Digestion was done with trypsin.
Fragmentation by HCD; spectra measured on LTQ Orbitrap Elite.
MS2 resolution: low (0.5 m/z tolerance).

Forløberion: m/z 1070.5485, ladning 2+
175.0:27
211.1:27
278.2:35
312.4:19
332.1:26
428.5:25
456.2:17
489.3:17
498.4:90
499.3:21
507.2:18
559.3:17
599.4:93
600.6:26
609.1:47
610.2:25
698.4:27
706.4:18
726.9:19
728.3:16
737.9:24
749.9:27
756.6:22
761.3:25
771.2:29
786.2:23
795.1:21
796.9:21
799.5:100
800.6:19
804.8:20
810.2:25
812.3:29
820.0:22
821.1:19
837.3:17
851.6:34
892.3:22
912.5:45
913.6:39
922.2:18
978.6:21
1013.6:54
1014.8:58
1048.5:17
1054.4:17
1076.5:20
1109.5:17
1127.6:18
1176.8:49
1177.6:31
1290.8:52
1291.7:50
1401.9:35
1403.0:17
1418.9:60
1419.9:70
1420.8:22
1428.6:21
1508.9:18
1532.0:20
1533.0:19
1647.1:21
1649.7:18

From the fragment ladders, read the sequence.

A neutral mass of 2139.082 Da follows from the precursor at m/z 1070.5485 with charge 2+.

y ions read from the C-terminal end; the starting point is water plus a proton (19.018):
y1 175.0: +156.0 = R
y? 498.4: +323.4 = possibly H + W
y? 599.4: +101.0 = T
y? 698.4: +99.0 = V
y? 799.5: +101.1 = T
y? 912.5: +113.0 = L/I
y? 1013.6: +101.1 = T
y? 1176.8: +163.2 = Y
y? 1290.8: +114.0 = N
y? 1418.9: +128.1 = K/Q
y? 1532.0: +113.1 = L/I
y? 1647.1: +115.1 = D
Taking the last y ion from MH+ leaves 493.0 = an unassigned stretch

From a start of one proton (1.007), the b ions read from the N-terminal end:
b2 278.2: +277.2 = possibly N + Y
b? 609.1: +330.9 = an unassigned stretch
b? 1127.6: +518.5 = an unassigned stretch

Across the two ladders, b 278.2 to the complement of y 1647.1: 215.8 = possibly C + L/I, or D + T, or E + S

Combined: <277.2><215.8>DL(K/Q)NYTLTVT<323.4>R. These steps give only the mass of each gap. L is written for L/I.

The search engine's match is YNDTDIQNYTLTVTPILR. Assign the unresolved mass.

277.2 = YN (calculated 277.106)
215.8 = DT (calculated 216.075)
323.4 = PIL (calculated 323.221)
The whole peptide comes to 2139.085 Da, against 2139.082 measured.

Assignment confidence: very high
What each peak is:
  175.0 y1+
  278.2 b2+
  498.4 y4+
  499.3 y4+ iso1
  599.4 y5+
  609.1 b5+
  610.2 b5+ iso1
  698.4 y6+
  799.5 y7+
  800.6 y7+ iso1
  912.5 y8+
  1013.6 y9+
  1109.5 b9-H2O+
  1127.6 b9+
  1176.8 y10+
  1177.6 y10+ iso1
  1290.8 y11+
  1291.7 y11+ iso1
  1418.9 y12+
  1532.0 y13+
  1533.0 y13+ iso1
  1647.1 y14+